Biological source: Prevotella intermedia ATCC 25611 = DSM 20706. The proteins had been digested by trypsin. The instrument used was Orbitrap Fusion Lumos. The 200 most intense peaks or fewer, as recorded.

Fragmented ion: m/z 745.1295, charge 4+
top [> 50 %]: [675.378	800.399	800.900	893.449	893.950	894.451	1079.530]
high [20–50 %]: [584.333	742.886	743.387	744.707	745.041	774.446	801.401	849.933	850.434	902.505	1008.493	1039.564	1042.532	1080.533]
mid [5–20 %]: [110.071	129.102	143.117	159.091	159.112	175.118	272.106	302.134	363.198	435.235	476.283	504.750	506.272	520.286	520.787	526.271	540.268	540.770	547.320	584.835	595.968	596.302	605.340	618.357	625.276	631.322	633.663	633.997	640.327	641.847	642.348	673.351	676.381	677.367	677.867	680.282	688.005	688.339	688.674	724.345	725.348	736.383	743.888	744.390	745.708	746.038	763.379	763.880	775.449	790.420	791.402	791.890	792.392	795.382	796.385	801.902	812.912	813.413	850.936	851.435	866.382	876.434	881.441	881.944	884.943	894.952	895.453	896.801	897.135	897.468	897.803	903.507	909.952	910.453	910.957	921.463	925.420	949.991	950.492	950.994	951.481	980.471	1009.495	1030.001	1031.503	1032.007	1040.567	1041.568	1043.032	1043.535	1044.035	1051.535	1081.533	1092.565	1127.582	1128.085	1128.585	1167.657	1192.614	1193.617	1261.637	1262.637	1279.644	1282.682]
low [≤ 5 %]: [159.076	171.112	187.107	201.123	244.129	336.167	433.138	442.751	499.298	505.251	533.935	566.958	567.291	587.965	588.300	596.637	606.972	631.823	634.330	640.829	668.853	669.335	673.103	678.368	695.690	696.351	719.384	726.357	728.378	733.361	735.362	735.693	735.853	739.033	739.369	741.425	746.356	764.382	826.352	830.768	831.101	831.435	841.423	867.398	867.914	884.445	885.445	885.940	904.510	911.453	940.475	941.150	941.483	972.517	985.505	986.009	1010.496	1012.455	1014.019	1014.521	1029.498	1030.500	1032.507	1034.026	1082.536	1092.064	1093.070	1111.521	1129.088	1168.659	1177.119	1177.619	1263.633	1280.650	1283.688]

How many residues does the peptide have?
30 amino acid residues.

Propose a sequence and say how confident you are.
#1 ASMPTHVAVGGALSVDMADKHQVGAALSTR (confident, 99%)

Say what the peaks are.
175.118 -> y1, 363.198 -> y3, 476.283 -> y4, 547.320 -> y5, 618.357 -> y6, 675.378 -> y7, 774.446 -> y8, 902.505 -> y9, 1039.564 -> y10, 520.286 -> y10++, 1167.657 -> y11, 584.333 -> y11++, 1282.682 -> y12, 641.847 -> y12++, 677.367 -> y13++, 742.886 -> y14++, 800.399 -> y15++, 533.935 -> y15+++, 849.933 -> y16++, 566.958 -> y16+++, 893.449 -> y17++, 595.968 -> y17+++, 949.991 -> y18++, 633.663 -> y18+++, 985.505 -> y19++, 1014.019 -> y20++, 1042.532 -> y21++, 1092.064 -> y22++, 728.378 -> y22+++, 1127.582 -> y23++, 1177.119 -> y24++, 830.768 -> y25+++, 896.801 -> y27+++, 940.475 -> y28+++, 159.076 -> b2, 625.276 -> b6, 724.345 -> b7, 795.382 -> b8, 1008.493 -> b11, 504.750 -> b11++, 1079.530 -> b12, 540.268 -> b12++, 1192.614 -> b13, 1279.644 -> b14, 640.327 -> b14++, 735.362 -> b22+++, 442.751 -> y9-H2O++, 668.853 -> y13-NH3++, 791.890 -> y15-NH3++, 841.423 -> y16-NH3++, 884.445 -> y17-H2O++, 884.943 -> y17-NH3++, 1034.026 -> y21-NH3++, 272.106 -> b3-H2O, 876.434 -> b9-H2O, 1261.637 -> b14-H2O, 631.322 -> b14-H2O++, 1029.498 -> b21-H2O++, 696.351 -> a7, 1051.535 -> a12, 143.117 -> internal-VA-CO, 159.112 -> internal-SV-CO, 171.112 -> internal-VA, 187.107 -> internal-SV, 201.123 -> internal-LS, 244.129 -> internal-DK, 302.134 -> internal-SVD, 336.167 -> internal-PTH, 433.138 -> internal-DMAD, 435.235 -> internal-PTHV, 506.272 -> internal-PTHVA, 605.340 -> internal-PTHVAV, 110.071 -> H immonium, 505.251 -> b11++ 13C, 520.787 -> y10++ 13C, 540.770 -> b12++ 13C, 567.291 -> y16+++ 13C, 584.835 -> y11++ 13C, 596.302 -> y17+++ 13C, 596.637 -> y17+++ 13C2, 631.823 -> b14-H2O++ 13C, 633.997 -> y18+++ 13C, 634.330 -> y18+++ 13C2, 640.829 -> b14++ 13C, 642.348 -> y12++ 13C, 676.381 -> y7 13C, 677.867 -> y13++ 13C, 678.368 -> y13++ 13C2, 725.348 -> b7 13C, 726.357 -> b7 13C2, 735.693 -> b22+++ 13C, 743.387 -> y14++ 13C, 743.888 -> y14++ 13C2, 744.390 -> y14++ 13C3, 775.449 -> y8 13C, 792.392 -> y15-NH3++ 13C, 796.385 -> b8 13C, 800.900 -> y15++ 13C, 801.401 -> y15++ 13C2, 801.902 -> y15++ 13C3, 831.101 -> y25+++ 13C, 831.435 -> y25+++ 13C2, 850.434 -> y16++ 13C, 850.936 -> y16++ 13C2, 851.435 -> y16++ 13C3, 885.445 -> y17-NH3++ 13C, 885.940 -> y17-NH3++ 13C2, 893.950 -> y17++ 13C, 894.451 -> y17++ 13C2, 894.952 -> y17++ 13C3, 897.135 -> y27+++ 13C, 897.468 -> y27+++ 13C2, 897.803 -> y27+++ 13C3, 903.507 -> y9 13C, 904.510 -> y9 13C2, 950.492 -> y18++ 13C, 950.994 -> y18++ 13C2, 986.009 -> y19++ 13C, 1009.495 -> b11 13C, 1010.496 -> b11 13C2, 1014.521 -> y20++ 13C, 1030.001 -> b21-H2O++ 13C, 1030.500 -> b21-H2O++ 13C2, 1040.567 -> y10 13C, 1041.568 -> y10 13C2, 1043.032 -> y21++ 13C, 1043.535 -> y21++ 13C2, 1044.035 -> y21++ 13C3, 1080.533 -> b12 13C, 1081.533 -> b12 13C2, 1082.536 -> b12 13C3, 1092.565 -> y22++ 13C, 1093.070 -> y22++ 13C2, 1128.085 -> y23++ 13C, 1128.585 -> y23++ 13C2, 1129.088 -> y23++ 13C3, 1168.659 -> y11 13C, 1177.619 -> y24++ 13C, 1193.617 -> b13 13C, 1262.637 -> b14-H2O 13C, 1263.633 -> b14-H2O 13C2, 1280.650 -> b14 13C, 1283.688 -> y12 13C

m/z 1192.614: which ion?
The peak at m/z 1192.614 is b13: the first 13 residues (ASMPTHVAVGGAL), charge 1+.

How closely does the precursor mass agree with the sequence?
m/z calculated: 745.1300. Resulting error: -0.7 ppm.

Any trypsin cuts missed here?
n = 1; after K20.

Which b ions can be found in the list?
b2, b6, b7, b8, b11, b12, b13, b14 and b22.